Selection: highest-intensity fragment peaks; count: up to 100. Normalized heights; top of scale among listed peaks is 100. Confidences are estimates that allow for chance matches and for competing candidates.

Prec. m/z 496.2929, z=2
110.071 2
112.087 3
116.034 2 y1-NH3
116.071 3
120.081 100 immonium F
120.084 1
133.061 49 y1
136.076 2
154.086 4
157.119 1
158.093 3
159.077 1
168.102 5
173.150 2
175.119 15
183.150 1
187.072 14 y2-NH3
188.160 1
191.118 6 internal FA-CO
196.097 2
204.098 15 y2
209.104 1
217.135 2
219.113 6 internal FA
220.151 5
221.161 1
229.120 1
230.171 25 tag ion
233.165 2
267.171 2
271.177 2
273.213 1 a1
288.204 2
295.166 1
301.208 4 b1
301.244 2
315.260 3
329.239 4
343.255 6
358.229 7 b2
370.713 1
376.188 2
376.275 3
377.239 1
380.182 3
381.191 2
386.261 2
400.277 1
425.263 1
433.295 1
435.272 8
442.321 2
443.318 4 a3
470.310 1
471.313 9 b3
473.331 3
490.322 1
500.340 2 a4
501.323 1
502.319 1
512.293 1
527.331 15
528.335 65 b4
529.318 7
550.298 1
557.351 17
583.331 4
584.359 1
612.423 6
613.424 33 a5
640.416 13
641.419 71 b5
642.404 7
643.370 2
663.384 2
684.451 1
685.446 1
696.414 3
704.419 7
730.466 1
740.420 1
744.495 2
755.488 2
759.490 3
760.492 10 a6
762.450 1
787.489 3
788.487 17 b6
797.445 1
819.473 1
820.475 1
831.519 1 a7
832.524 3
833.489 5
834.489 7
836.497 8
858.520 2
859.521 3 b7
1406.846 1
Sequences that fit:
1. [+229.1629]-AGLGLFAN: high
Modified residues: a TMT 6/10/11-plex tag on the N-terminus
Elemental formula: C43[13C]4H75N10[15N]O12
Cleavages seen: 7 of 7
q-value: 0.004
Source protein: 3-isopropylmalate dehydrogenase (leuB, Q31N34)
Protein positions: 99-106
Taxon: Synechococcus elongatus
Peptide ends: one end was not made by the enzyme
Order taken from the database: none

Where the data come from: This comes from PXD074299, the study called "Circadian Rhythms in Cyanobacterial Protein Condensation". The sample was obtained from Synechococcus elongatus PCC 7942 = FACHB-805. Pellet and supernatant proteins chloroform-methanol extracted, trypsin digested, TMT labelled and fractionated; nano C18 Reprosil column, 180 min ACN gradient, Orbitrap Fusion Lumos DDA top20 HCD. Sample details: strain: PCC 7942; time: dusk; extract: insoluble pellet fraction. Digested with trypsin. MS/MS on Orbitrap Fusion Lumos, fragmentation by HCD.